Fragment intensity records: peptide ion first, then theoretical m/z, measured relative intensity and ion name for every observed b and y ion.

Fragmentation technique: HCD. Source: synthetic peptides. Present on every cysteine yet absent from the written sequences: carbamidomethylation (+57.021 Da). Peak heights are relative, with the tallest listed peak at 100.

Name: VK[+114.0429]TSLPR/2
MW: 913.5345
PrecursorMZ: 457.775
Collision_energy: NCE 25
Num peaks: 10
175.119 2 y1
272.172 16 y2
342.214 20 b2
385.256 3 y3
408.240 30 y6^2
443.261 6 b3
472.288 15 y4
573.336 100 y5
643.377 8 b5
815.473 9 y6

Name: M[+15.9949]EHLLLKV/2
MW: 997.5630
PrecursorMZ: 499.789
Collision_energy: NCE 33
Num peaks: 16
118.086 24 y1
246.181 48 y2
264.118 1 b4^2
277.085 6 b2
359.265 8 y3
361.750 9 y6^2
414.144 32 b3
426.271 2 y7^2
472.349 7 y4
527.228 65 b4
585.433 8 y5
640.312 100 b5
722.492 13 y6
753.396 60 b6
851.535 2 y7
881.491 3 b7

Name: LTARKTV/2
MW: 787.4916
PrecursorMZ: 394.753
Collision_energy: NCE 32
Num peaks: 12
118.086 9 y1
215.139 9 b2
219.134 6 y2
336.214 10 b6^2
338.211 18 y6^2
347.229 3 y3
442.277 3 b4
503.330 4 y4
570.372 15 b5
574.367 56 y5
671.420 3 b6
675.415 100 y6

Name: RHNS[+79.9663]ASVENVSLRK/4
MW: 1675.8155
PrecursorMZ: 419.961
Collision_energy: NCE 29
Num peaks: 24
147.113 8 y1
147.587 4 b2^2
204.609 5 b3^2
252.169 7 y4^2
288.108 7 b4^2
294.167 11 b2
301.703 3 y5^2
303.214 5 y2
358.724 2 y6^2
367.143 12 b6^2
416.298 17 y3
416.677 5 b7^2
423.246 2 y7^2
472.780 3 y8^2
481.198 19 b8^2
503.330 100 y4
516.296 7 y9^2
538.219 7 b9^2
602.398 15 y5
716.441 10 y6
733.278 7 b6
832.346 4 b7
845.484 6 y7
961.389 5 b8

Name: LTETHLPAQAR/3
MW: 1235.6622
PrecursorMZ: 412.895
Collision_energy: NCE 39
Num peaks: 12
175.119 13 y1
215.139 2 b2
246.156 4 y2
271.656 4 y5^2
374.215 4 y3
396.727 1 y7^2
445.252 9 y4
542.305 100 y5
582.288 3 b5
655.389 23 y6
792.448 6 y7
893.495 3 y8

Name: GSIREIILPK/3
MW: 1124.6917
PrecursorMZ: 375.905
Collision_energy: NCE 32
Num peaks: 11
145.061 7 b2
147.113 21 y1
244.166 100 y2
357.250 16 y3
414.246 8 b4
434.784 4 y7^2
470.334 6 y4
491.326 5 y8^2
543.289 18 b5
656.373 12 b6
769.457 4 b7

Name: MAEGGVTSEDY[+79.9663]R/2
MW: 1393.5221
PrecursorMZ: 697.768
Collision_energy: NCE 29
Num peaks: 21
175.119 2 y1
203.085 38 b2
332.127 19 b3
389.149 4 b4
418.149 27 y2
425.653 3 y6^2
446.170 7 b5
532.208 2 y9^2
533.176 9 y3
545.239 9 b6
596.730 6 y10^2
632.248 2 y11^2
646.286 2 b7
662.218 10 y4
749.250 51 y5
850.298 100 y6
949.366 15 y7
1006.388 22 y8
1063.409 61 y9
1192.452 20 y10
1263.489 8 y11